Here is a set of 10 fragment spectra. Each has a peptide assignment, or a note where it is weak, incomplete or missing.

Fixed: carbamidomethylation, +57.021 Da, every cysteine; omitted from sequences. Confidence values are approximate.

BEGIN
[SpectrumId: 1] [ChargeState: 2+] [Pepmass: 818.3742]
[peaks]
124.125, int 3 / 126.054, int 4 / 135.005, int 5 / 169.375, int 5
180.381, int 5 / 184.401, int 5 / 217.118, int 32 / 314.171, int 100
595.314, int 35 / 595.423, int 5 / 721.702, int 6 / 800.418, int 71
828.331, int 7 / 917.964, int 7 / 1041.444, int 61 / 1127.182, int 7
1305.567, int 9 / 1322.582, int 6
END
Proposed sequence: NSNHPYN(deam)AAAPPSPPT (0.30) or NSN(deam)HPYNAAAPPSPPT (0.30) or N(deam)SNHPYNAAAPPSPPT (0.25) or anything else (0.15)
What each peak is for the leading candidate:
ion	m/z
y2	217.118
y3	314.171
y6	595.314
b7	828.331
b10	1041.444
b13-17	1305.567
b13	1322.582

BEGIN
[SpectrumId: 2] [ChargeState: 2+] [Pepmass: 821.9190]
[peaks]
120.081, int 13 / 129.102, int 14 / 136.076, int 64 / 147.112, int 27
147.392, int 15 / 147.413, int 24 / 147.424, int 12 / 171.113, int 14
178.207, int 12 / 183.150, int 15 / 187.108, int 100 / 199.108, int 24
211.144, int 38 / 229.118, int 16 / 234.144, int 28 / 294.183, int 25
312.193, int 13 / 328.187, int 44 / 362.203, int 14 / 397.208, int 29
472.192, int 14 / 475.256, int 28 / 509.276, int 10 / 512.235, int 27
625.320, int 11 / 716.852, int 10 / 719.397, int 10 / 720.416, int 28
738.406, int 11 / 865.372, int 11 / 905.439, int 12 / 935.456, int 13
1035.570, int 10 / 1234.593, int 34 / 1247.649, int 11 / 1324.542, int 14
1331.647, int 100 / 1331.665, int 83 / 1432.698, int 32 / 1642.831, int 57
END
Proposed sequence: IPTPND(-h2o)GDILLDYSK (0.45) or IPTPNDGD(-h2o)ILLDYSK (0.45) or anything else (0.10)
What each peak is for the leading candidate:
ion	m/z
y1-18	129.102
imm(Y)	136.076
y1	147.112
int. PT-28	171.113
a2	183.150
int. PT	199.108
b2	211.144
int. DI	229.118
y2	234.144
b3-18	294.183
b3	312.193
y3	397.208
y4	512.235
y5	625.320
y13^2	716.852
y6	738.406
b9	905.439
y11	1234.593
y12	1331.647
y13	1432.698
p	1642.831

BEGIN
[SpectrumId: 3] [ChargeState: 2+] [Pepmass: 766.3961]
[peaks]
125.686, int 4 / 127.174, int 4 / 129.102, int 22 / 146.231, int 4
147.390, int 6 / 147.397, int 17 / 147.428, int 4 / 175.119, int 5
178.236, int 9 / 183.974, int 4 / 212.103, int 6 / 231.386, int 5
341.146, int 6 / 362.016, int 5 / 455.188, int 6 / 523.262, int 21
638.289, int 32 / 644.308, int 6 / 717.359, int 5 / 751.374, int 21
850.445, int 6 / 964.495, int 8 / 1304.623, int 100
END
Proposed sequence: VKPNENVIN(deam)GQYR (0.98)
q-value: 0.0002
What each peak is:
ion	m/z
y1	175.119
int. PN	212.103
int. PNE	341.146
int. PNEN	455.188
y4	523.262
y5	638.289
y11-17^2	644.308
y6	751.374
y7	850.445
y11	1304.623

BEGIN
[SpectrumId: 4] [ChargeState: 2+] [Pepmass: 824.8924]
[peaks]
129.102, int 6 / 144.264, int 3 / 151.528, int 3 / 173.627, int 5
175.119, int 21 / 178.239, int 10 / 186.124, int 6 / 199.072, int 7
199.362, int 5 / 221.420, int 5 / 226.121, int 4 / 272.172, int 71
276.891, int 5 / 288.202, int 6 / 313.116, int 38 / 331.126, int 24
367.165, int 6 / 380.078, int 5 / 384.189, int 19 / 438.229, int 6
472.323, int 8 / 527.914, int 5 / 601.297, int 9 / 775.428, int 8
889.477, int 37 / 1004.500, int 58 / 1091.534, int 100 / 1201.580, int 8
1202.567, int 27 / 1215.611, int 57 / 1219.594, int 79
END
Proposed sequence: ESNVQSN(deam)NTSDAILR (0.98)
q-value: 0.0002
What each peak is:
ion	m/z
y1	175.119
b2-18	199.072
y2	288.202
b3-18	313.116
b3	331.126
y4	472.323
y11-18^2	601.297
y7	775.428
y8	889.477
y9	1004.500
y10	1091.534
y11-18	1201.580
y11-17	1202.567
y11	1219.594

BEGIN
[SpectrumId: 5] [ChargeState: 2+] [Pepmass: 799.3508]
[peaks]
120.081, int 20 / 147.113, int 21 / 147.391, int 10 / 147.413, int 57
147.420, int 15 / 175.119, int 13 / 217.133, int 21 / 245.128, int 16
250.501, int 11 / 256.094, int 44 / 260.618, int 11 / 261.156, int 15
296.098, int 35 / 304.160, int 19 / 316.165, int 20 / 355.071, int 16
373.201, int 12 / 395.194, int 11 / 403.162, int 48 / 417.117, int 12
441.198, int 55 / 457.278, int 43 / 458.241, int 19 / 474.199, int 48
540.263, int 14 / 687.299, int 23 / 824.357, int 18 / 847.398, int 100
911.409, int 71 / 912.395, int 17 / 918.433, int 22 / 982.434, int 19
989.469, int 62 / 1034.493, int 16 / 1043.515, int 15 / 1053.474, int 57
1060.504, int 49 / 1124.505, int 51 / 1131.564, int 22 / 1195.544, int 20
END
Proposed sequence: (carb)-DPFAAAAPM(ox)YAEER (0.80) or anything else (0.20)
What each peak is:
ion	m/z
imm(F)	120.081
y1	175.119
b2	256.094
y2	304.160
int. PFA	316.165
b3	403.162
int. PFAAA	458.241
b4	474.199
y7-64	847.398
y8-64	918.433
y8	982.434
y9-64	989.469
y9	1053.474
y10-64	1060.504
y10	1124.505
y11	1195.544

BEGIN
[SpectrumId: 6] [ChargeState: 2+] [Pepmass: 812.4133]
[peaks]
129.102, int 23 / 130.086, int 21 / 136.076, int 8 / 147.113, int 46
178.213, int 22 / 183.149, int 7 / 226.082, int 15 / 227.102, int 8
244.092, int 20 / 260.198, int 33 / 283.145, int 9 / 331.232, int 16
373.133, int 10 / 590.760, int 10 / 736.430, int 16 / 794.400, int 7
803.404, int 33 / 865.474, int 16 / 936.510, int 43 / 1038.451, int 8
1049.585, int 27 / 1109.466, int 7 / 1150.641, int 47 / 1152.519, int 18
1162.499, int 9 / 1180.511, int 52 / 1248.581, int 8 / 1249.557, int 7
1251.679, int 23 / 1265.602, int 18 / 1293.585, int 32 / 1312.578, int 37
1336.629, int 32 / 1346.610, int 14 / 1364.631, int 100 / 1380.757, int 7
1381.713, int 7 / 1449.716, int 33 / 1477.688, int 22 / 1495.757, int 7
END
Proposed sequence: ENETTLAEAQALAIK with a sodium ion in place of a proton (+21.982 Da); the site is not settled (0.90)
What each peak is:
ion	m/z
y1-18	129.102
y1-17	130.086
y1	147.113
b2-18	226.082
b2	244.092
y2	260.198
y3	331.232
b3	373.133
p-18^2	803.404
y8	865.474
y9	936.510
y10	1049.585
b10	1109.466
y11	1150.641
b11-18	1162.499
b11	1180.511
y12	1251.679
a12	1265.602
b12	1293.585
a13	1336.629
b13-18	1346.610
b13	1364.631
y13	1380.757
a14	1449.716
b14	1477.688

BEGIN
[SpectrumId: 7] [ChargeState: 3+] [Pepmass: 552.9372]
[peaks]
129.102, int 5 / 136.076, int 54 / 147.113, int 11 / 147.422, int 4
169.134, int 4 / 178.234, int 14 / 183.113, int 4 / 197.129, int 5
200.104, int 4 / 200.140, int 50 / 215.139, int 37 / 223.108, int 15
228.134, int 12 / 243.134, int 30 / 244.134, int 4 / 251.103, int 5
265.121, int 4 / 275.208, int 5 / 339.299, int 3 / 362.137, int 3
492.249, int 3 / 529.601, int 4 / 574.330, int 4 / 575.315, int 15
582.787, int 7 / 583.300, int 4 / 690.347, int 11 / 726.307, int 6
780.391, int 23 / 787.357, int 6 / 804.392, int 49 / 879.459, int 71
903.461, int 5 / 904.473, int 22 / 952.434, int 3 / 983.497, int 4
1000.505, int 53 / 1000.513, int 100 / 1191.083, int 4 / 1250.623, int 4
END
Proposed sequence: LEYSYPVNDANDKK isolated at M+1 (0.99)
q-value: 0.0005
What each peak is:
ion	m/z
y1-18	129.102
imm(Y)	136.076
y1	147.113
int. PV-28	169.134
int. PV	197.129
a2	215.139
int. YS-28	223.108
b2	243.134
int. YS	251.103
y2	275.208
y9-17^2	492.249
y5	575.315
y6	690.347
y7-17	787.357
y7	804.392
y8	903.461
y9	1000.505

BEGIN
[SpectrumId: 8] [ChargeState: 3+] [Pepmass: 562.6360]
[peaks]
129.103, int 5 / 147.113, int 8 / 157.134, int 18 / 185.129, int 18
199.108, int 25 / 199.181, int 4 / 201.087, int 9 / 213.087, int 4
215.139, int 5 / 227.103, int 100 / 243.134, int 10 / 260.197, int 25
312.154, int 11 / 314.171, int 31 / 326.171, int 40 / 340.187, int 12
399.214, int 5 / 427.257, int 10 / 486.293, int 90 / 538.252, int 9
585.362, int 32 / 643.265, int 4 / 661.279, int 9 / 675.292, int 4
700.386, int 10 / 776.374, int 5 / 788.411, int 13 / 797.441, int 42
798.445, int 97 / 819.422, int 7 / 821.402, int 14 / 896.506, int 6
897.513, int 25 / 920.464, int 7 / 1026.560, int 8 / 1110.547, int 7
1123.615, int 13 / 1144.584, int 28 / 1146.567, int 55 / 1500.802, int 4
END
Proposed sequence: LAELIPEVPDVPELK with an aluminium ion in place of three protons (+23.958 Da); the site is not settled (0.90)
What each peak is:
ion	m/z
y1-18	129.103
y1	147.113
a2	157.134
b2	185.129
y2	260.197
b3	314.171
int. PEV	326.171
int. IPE	340.187
b4	427.257
y4	486.293
y5	585.362
int. PEVPD(al)V	661.279
int. PD(al)VPEL	675.292
y7	821.402
y8	920.464
y10	1146.567

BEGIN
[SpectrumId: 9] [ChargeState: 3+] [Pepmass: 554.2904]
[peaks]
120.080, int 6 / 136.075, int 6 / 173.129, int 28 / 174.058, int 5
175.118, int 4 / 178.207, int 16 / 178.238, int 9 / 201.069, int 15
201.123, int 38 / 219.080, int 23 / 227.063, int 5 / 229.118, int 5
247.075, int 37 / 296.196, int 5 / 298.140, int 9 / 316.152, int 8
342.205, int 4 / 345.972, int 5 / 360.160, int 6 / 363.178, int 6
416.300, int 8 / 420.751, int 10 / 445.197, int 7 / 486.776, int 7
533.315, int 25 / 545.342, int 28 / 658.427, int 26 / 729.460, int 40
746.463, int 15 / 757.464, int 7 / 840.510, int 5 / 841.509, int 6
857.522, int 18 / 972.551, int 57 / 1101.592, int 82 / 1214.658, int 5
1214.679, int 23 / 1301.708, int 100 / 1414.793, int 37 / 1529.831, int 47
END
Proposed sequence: MDISLEDQALELRK (0.99)
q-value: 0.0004
What each peak is:
ion	m/z
int. IS-28	173.129
int. IS	201.123
a2	219.080
int. DI	229.118
b2	247.075
int. DIS-18	298.140
int. DIS	316.152
b3	360.160
y3	416.300
y7-17^2	420.751
int. SLED	445.197
y8^2	486.776
y4	545.342
y5	658.427
y6	729.460
y7	857.522
y8	972.551
y9	1101.592
y10	1214.679
y11	1301.708
y12	1414.793
y13	1529.831

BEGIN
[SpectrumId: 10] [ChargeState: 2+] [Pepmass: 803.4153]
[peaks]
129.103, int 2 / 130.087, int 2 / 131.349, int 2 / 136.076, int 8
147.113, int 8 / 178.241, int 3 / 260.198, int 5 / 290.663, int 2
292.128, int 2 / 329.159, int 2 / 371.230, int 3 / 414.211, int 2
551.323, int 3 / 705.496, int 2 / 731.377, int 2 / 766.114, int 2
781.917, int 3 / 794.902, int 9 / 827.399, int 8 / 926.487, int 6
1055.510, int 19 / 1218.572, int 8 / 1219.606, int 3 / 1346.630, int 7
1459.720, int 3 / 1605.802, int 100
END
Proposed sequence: (carb)-ERGEQLAVEYQIK (0.80) or anything else (0.20)
What each peak is:
ion	m/z
y1-18	129.103
y1-17	130.087
imm(Y)	136.076
y1	147.113
y2	260.198
int. YQ	292.128
b2	329.159
y3-17	371.230
b7^2	414.211
y4	551.323
p-17^2	794.902
b7	827.399
b8	926.487
b9	1055.510
b10	1218.572
b11	1346.630
b12	1459.720

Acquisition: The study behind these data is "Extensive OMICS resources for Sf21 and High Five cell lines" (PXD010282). The study covers Spodoptera frugiperda and Trichoplusia ni. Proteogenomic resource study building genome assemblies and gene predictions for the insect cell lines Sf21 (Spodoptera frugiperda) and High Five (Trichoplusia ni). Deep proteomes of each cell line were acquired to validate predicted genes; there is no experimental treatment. Peptides were generated by digestion with trypsin. Note that fragments of known charge are reported as if singly charged.